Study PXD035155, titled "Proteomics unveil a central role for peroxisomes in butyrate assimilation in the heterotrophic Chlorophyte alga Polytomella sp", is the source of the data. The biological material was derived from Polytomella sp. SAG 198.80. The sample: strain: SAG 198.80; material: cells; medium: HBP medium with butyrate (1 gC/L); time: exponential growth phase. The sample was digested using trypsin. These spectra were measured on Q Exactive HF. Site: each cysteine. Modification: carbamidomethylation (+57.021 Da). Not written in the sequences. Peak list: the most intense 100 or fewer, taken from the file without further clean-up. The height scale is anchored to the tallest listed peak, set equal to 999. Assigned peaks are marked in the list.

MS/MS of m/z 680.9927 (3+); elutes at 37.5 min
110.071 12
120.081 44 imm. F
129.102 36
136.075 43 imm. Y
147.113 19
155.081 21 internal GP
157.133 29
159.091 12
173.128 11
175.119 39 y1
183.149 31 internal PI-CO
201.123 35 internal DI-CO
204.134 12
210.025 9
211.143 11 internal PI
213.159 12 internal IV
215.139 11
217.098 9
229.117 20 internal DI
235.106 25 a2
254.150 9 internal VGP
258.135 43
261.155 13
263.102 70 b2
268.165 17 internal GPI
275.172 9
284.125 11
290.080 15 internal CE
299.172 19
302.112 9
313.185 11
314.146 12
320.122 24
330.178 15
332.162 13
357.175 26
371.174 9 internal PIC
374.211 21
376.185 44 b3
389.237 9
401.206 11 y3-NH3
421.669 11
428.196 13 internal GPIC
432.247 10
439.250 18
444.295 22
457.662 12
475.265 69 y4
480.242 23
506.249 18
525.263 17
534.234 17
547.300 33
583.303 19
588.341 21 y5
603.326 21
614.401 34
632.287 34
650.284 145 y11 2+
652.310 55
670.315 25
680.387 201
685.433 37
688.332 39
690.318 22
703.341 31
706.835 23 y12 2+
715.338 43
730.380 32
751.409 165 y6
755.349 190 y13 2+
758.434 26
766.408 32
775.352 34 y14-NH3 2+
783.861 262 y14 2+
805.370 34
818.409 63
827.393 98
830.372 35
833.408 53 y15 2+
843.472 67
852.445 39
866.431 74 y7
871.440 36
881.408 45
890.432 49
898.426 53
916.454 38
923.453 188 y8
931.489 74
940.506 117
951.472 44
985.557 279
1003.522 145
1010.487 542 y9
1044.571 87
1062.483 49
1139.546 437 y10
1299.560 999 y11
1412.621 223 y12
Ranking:
1. FDIVGPICESGDYLGKDR [99%]
Mods: only the fixed ones; Monoisotopic mass: 2039.9622 Da; Precursor error: -2.9 ppm; Intensity explained: 60%; Bonds covered: 14 of 17; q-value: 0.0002; Stretches of unproven order: F1-D2, G15-D17